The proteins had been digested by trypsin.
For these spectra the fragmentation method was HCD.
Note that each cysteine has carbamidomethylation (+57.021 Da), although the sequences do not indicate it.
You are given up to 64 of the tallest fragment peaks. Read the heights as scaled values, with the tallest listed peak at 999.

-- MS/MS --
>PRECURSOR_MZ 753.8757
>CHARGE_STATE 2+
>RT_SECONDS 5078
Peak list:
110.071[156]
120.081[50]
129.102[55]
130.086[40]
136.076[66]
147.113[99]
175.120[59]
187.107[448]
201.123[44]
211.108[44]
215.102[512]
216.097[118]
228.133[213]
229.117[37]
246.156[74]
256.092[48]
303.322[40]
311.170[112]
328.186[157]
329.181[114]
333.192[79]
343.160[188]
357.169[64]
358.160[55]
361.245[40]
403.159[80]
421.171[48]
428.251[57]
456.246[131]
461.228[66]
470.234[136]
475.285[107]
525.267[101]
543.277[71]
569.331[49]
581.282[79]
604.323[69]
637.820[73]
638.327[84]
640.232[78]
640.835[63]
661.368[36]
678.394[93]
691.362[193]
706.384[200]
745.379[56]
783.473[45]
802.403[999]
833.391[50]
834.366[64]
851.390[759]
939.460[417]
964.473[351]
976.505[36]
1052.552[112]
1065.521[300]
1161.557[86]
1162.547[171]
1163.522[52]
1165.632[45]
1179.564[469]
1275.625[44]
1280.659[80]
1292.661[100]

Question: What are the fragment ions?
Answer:
- y1, 147.11
- y3, 361.25
- y4, 475.29
- y5, 604.32
- y6, 691.36
- y7, 851.39
- y8, 964.47
- y9, 1065.52
- y10, 1179.56
- y11, 1292.66
- b2, 215.10
- b3, 328.19
- b5, 543.28
- y1-H2O, 129.10
- y1-NH3, 130.09
- y7-H2O, 833.39
- y7-NH3, 834.37
- y10-H2O, 1161.56
- y10-NH3, 1162.55
- y10-H2O++, 581.28
- y11-NH3, 1275.63
- y11-H2O++, 637.82
- b5-H2O, 525.27
- a2, 187.11
- internal NT, 216.10
- internal IN, 228.13
- internal INT-H2O, 311.17
- internal INT, 329.18
- internal VINT, 428.25
- y11-H2O++ M+1, 638.33

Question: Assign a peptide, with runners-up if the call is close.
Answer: DVINTICSENTLK
P(correct): 99%
Close rivals: none in contention